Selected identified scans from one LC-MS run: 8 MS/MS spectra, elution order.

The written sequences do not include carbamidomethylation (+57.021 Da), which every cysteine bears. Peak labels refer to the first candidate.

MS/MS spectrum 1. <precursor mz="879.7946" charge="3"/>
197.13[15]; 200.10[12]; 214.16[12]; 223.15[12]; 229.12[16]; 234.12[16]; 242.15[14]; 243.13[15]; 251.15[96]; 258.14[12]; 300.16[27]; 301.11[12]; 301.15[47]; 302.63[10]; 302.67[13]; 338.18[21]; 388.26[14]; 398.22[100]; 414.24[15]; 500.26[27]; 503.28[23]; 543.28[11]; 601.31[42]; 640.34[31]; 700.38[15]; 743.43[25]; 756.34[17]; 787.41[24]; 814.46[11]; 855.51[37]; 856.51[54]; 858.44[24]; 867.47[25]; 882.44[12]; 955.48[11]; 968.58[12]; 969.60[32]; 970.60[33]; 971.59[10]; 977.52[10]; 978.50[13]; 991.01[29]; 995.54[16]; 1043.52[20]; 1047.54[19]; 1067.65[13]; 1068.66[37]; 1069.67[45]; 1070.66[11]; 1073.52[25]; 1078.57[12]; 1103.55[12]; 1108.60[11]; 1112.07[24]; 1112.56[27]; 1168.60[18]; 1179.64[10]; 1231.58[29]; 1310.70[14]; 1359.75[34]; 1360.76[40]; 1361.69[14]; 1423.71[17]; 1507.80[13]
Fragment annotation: 388.26 y3 +LQK, 503.28 y4 +D, 640.34 y5 +H, 867.47 y7 +NL, 995.54 y8 +Q, 1108.60 y9 +L, 1179.64 y10 +A, 1423.71 y12 +DE, 955.48 y16^2, 991.01 y17^2 +A, 1047.54 y18^2 +L, 1112.07 y19^2 +E, 1168.60 y20^2 +L, 301.15 b3 +TAQ, 414.24 b4 +L, 543.28 b5 +E, 258.14 y2-NH3, 977.52 y8-H2O, 978.50 y8-NH3, 882.44 y15-NH3^2, 1103.55 y19-NH3^2
Match: TAQLELAEQTKDEALQNLHDLQK at M+1 (99%)
From protein: Microtubule associated protein (EmuJ_000420000, A0A068XX55)
Order taken from the database: T1-Q3, E8-K11, D12-E13, N17-L18, L21-K23

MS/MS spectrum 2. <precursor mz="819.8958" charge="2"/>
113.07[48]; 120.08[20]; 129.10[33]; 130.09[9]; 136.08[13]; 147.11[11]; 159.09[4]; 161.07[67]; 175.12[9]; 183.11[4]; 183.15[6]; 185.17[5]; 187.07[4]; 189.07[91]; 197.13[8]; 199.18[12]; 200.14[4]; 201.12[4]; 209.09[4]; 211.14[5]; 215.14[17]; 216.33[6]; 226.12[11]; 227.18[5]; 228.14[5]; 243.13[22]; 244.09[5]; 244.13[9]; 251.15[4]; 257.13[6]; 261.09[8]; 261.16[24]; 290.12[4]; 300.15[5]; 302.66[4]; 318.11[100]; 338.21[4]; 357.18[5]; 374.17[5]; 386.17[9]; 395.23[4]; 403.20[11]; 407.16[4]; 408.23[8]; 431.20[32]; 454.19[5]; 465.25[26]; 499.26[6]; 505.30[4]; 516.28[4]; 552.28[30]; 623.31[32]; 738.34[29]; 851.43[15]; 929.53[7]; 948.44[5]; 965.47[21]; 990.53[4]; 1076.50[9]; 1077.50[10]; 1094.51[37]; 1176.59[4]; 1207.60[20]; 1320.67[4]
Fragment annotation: 147.11 y1 +K, 261.16 y2 +N, 408.23 y3 +F, 465.25 y4 +G, 552.28 y5 +S, 623.31 y6 +A, 738.34 y7 +D, 851.43 y8 +L, 965.47 y9 +N, 1094.51 y10 +E, 1207.60 y11 +I, 1320.67 y12 +L, 189.07 b2 +GM, 318.11 b3 +E, 431.20 b4 +L, 129.10 y1-H2O, 130.09 y1-NH3, 244.13 y2-NH3, 948.44 y9-NH3, 1076.50 y10-H2O, 161.07 a2, 290.12 a3, 403.20 a4, 187.07 int DA, 199.18 int LI-CO, 200.14 int NL-CO, 215.14 int EL-CO, 227.18 int LI, 228.14 int NL, 243.13 int EL, 244.09 int EN, 261.09 int ME, 300.15 int LDA, 357.18 int IEN, 120.08 immonium F, 1077.50 y10-H2O iso1
Match: GMELIENLDASGFNK at M+1 (99%)
From protein: Memo-like protein (EmuJ_000237250, A0A087W1N6)
Order taken from the database: G1-M2

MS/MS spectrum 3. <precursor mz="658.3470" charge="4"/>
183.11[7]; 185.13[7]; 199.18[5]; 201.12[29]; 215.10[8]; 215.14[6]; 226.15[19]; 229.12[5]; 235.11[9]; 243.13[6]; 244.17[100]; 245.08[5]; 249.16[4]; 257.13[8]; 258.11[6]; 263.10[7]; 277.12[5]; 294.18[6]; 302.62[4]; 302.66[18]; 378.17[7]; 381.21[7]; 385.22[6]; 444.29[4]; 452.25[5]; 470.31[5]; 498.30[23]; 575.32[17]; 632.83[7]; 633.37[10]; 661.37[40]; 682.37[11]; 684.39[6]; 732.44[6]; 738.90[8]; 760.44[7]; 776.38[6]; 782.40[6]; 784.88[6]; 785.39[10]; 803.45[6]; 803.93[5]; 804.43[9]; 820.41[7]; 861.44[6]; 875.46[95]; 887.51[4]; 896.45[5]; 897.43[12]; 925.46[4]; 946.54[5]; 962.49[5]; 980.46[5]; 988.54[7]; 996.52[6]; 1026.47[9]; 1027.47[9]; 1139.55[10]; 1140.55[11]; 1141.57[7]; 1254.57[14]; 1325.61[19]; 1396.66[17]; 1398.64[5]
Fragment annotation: 244.17 y2 +PK, 784.88 y14^2, 820.41 y15^2 +A, 385.22 b3 +REV, 498.30 b4 +I, 661.37 b5 +Y, 760.44 b6 +V, 875.46 b7 +D, 988.54 b8 +I, 226.15 y2-H2O, 776.38 y14-NH3^2, 925.46 y17-H2O^2, 470.31 a4, 633.37 a5, 732.44 a6, 185.13 int IA, 201.12 int EV-CO, 215.10 int VD, 215.14 int LE-CO, 229.12 int EV, 243.13 int LE, 258.11 int AAD, 378.17 int YVD, 785.39 y14^2 iso1
Match: REVIYVDIAADLEGGVRPEWDPK at M+3 (90%)
From protein: Expressed protein (EmuJ_000301100, A0A068XXF5)
Order taken from the database: R1-V3, A10-D21, P22-K23

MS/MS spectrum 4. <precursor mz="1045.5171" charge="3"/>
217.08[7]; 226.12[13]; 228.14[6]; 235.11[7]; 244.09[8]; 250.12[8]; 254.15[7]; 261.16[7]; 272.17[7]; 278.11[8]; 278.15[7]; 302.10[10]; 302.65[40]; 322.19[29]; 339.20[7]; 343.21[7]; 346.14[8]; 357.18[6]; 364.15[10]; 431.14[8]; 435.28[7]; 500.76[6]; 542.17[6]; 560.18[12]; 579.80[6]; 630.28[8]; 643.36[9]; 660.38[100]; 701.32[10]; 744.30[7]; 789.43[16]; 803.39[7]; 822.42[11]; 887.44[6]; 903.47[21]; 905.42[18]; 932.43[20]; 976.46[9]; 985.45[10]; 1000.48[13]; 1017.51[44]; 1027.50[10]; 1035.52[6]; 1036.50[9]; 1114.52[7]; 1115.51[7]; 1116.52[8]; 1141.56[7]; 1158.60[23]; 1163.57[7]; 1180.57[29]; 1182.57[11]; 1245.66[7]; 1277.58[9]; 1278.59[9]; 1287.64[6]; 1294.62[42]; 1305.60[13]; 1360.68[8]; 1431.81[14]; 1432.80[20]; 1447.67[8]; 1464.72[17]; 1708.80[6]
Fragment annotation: 322.19 y2 +FR, 435.28 y3 +L, 660.38 y5 +PQ, 789.43 y6 +E, 903.47 y7 +N, 1017.51 y8 +N, 1180.57 y9 +Y, 1294.62 y10 +N, 1464.72 y12 +GI, 803.39 b8, 932.43 b9 +E, 1158.60 b11 +IL, 579.80 b11^2, 643.36 y5-NH3, 1000.48 y8-NH3, 1277.58 y10-NH3, 905.42 y15-H2O^2, 1035.52 y17-H2O^2, 254.15 b3-H2O, 1027.50 b10-H2O, 1141.56 b11-NH3, 1708.80 b16-NH3, 217.08 int SE, 226.12 int PQ, 228.14 int IN, 235.11 int FS, 244.09 int NE, 250.12 int NY-CO, 261.16 int LF, 278.11 int NY, 339.20 int PQL, 346.14 int FSE-H2O, 357.18 int NEI, 364.15 int FSE, 1278.59 y10-NH3 iso1
Match: GTLSSDKNEILFSEFGINYNNEPQLFR at M+2 (90%)
From protein: tRNA(His) guanylyltransferase (EmuJ_000978300, A0A068YFH9)
Order taken from the database: G1-N8, F12-F15, G16-I17, P23-Q24, F26-R27

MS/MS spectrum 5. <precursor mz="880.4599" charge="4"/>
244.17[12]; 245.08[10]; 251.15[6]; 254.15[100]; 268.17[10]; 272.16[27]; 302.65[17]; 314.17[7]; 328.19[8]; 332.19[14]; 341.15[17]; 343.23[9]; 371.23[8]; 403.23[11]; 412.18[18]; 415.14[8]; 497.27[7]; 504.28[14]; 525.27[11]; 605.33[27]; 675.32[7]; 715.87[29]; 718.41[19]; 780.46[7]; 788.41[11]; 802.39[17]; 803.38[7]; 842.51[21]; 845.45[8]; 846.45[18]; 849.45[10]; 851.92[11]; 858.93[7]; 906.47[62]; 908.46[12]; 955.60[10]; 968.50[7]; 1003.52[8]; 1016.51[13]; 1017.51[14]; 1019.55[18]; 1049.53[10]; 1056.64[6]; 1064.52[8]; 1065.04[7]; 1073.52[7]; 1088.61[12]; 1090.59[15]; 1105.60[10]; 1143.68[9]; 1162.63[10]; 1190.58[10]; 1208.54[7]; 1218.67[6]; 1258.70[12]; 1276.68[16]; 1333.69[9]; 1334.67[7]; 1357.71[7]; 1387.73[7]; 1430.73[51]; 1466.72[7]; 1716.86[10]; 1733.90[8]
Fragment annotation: 332.19 y3 +GQK, 403.23 y4 +A, 504.28 y5 +T, 605.33 y6 +T, 718.41 y7 +L, 849.45 y8 +M, 906.47 y9 +G, 1019.55 y10 +I, 1090.59 y11 +A, 1276.68 y13 +GE, 1333.69 y14 +G, 1430.73 y15 +P, 715.87 y15^2, 1105.60 y21^2, 1218.67 y23^2 +LI, 1357.71 y25^2 +YD, 1049.53 y29^3, 272.16 b3 +GTL, 371.23 b4 +V, 803.38 b8, 1334.67 b25^2, 254.15 b3-H2O, 244.17 a3, 343.23 a4, 245.08 int DE, 251.15 int IH, 268.17 int LPG, 314.17 int EAI, 328.19 int LVD, 341.15 int PGGE, 412.18 int PGGEA, 525.27 int PGGEAI
Match: GTLVDESTYDLIYRPIHLPGGEAIGMLTTAGQK at M+2 (99%)
From protein: 2-phosphoxylose phosphatase 1 (EmuJ_000391250, A0A068Y3M1)
Order taken from the database: G1-L3, D5-T8, Y9-D10, Y13-L18, G21-E22, G31-K33

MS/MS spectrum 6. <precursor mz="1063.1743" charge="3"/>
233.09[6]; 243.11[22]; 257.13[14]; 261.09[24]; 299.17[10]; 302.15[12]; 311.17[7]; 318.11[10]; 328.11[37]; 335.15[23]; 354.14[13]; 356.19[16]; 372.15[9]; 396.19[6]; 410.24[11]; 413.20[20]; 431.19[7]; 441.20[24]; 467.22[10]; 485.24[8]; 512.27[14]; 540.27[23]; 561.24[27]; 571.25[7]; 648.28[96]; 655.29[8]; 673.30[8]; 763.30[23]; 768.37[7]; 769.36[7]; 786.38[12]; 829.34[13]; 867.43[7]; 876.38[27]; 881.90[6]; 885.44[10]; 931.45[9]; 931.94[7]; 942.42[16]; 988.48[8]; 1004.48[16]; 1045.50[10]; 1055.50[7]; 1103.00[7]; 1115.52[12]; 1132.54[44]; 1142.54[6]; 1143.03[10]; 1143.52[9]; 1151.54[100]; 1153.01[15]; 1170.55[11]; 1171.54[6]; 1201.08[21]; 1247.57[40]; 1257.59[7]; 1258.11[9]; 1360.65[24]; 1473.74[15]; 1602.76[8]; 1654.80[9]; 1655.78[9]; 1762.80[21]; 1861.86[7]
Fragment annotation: 335.15 y2 +CR, 561.24 y4 +PE, 648.28 y5 +S, 763.30 y6 +D, 876.38 y7 +L, 1004.48 y8 +K, 1132.54 y9 +Q, 1247.57 y10 +D, 1360.65 y11 +I, 1473.74 y12 +L, 1602.76 y13 +E, 1762.80 y14 +C, 881.90 y14^2, 1861.86 y15 +V, 931.45 y15^2, 1045.50 y17^2 +DI, 1103.00 y18^2 +D, 1151.54 y19^2 +P, 1201.08 y20^2 +V, 1257.59 y21^2 +L, 302.15 b3 +GLM, 431.19 b4 +E, 673.30 b7 +GGQ, 786.38 b8 +L, 885.44 b9 +V, 1115.52 y9-NH3, 1142.54 y19-H2O^2, 1143.03 y19-NH3^2, 655.29 b7-H2O, 768.37 b8-H2O, 769.36 b8-NH3, 867.43 b9-H2O, 233.09 int ME-CO, 243.11 int GGQ, 261.09 int ME, 299.17 int GQL, 318.11 int MEG, 328.11 int PDD, 356.19 int GGQL, 372.15 int EGGQ, 413.20 int LDSP, 441.20 int PDDI, 540.27 int PDDIV
Match: GLMEGGQLVPDDIVCELIDQKLDSPECR at M+1 (99%)
From protein: Adenylate kinase 2 mitochondrial (EmuJ_000421700, A0A068XXP8)
Order taken from the database: G1-M3, G5-Q7, D12-I13, P25-E26, C27-R28

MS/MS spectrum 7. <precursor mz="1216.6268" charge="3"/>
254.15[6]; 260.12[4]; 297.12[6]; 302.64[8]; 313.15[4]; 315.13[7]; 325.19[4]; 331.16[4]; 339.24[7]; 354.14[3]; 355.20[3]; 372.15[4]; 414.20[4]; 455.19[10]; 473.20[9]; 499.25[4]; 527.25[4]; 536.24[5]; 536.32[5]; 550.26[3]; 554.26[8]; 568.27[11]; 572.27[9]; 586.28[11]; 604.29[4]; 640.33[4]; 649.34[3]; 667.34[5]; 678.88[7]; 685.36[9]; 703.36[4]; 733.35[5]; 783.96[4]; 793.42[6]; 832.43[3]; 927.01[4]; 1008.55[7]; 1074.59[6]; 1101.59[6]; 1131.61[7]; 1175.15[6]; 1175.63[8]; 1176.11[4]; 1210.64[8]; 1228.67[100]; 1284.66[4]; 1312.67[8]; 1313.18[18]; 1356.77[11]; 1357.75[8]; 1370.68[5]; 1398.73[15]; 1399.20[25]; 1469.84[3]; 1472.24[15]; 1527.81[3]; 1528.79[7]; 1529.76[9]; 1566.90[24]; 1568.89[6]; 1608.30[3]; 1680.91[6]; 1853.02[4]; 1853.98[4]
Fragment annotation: 536.32 y4, 793.42 y7 +GAE, 1074.59 y10 +PAL, 1131.61 y11 +G, 1228.67 y12 +P, 1356.77 y13 +K, 678.88 y13^2, 1469.84 y14 +I, 1566.90 y15 +P, 783.96 y15^2, 1680.91 y16 +N, 1853.02 y18 +TA, 927.01 y18^2, 1008.55 y19^2 +Y, 1101.59 y20^2 +W, 1175.15 y21^2 +F, 1210.64 y22^2 +A, 1312.67 y24^2 +GF, 1398.73 y26^2 +GD, 1472.24 y27^2 +F, 1528.79 y28^2 +L, 331.16 b4, 703.36 b8, 1370.68 b27^2, 313.15 b4-H2O, 414.20 b5-H2O, 572.27 b7-H2O, 685.36 b8-H2O, 832.43 b9-H2O, 260.12 int TGT, 325.19 int NPI, 339.24 int PIK, 1313.18 y24^2 iso1
Match: VSGSTGTLFGDGFAFWYTANPIKPGPALGAETIFR at M+2 (90%)
From protein: Vesicular integral membrane protein vip36 (EmuJ_000903900, A0A068Y9C6)
Order taken from the database: V1-S4, T5-T7, G10-D11, G12-F13, T18-A19, P26-A27, G29-E31, T32-R35

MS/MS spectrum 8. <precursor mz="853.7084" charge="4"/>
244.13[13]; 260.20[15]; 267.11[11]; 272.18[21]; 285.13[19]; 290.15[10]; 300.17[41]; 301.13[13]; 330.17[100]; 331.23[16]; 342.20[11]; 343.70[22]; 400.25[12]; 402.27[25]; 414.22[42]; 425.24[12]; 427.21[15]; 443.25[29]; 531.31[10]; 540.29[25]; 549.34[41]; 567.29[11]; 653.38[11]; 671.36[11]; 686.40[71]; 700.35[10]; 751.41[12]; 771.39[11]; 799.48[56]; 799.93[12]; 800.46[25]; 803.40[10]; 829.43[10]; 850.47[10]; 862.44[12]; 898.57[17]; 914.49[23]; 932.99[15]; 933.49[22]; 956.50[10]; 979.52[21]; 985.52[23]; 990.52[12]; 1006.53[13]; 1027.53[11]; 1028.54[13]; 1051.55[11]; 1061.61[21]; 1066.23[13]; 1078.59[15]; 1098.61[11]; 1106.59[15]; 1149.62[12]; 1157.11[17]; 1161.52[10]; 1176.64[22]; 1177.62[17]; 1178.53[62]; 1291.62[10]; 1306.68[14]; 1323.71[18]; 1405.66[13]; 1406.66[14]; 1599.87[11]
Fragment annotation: 260.20 y2 +LK, 331.23 y3 +A, 402.27 y4 +A, 549.34 y5 +F, 686.40 y6 +H, 343.70 y6^2, 799.48 y7 +I, 400.25 y7^2, 1061.61 y9 +YV, 531.31 y9^2, 1176.64 y10 +D, 1323.71 y11 +F, 932.99 y15^2, 1006.53 y16^2 +F, 1106.59 y18^2 +SL, 1157.11 y19^2 +T, 1066.23 y27^3, 799.93 y27^4, 330.17 b3 +TID, 443.25 b4 +L, 671.36 b6 +LD, 914.49 b8 +KD, 985.52 b9 +A, 1098.61 b10 +L, 1306.68 b22^2, 1027.53 b26^3, 425.24 b4-H2O, 244.13 int DK, 267.11 int HE, 285.13 int FH, 290.15 int FAA, 342.20 int IDL, 427.21 int HFAA, 933.49 y15^2 iso1
Match: TIDLLDKDALTSLFHEFKFDYVIHFAALK at M+1 (99%)
From protein: UDP-glucose 4-epimerase (EmuJ_000984800, A0A068YIL7)
Order taken from the database: T1-I2, L5-D6, K7-D8, S12-L13, H15-K18, Y21-V22, L28-K29

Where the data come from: The sample comes from Echinococcus multilocularis. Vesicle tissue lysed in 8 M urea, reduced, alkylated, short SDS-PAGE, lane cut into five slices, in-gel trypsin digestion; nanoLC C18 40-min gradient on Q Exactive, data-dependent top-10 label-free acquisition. Experimental condition: material: metacestode vesicle tissue; method: nanoLC C18, Q Exactive, data-dependent label-free. Proteolytic enzyme: trypsin. MS/MS fragmentation: HCD.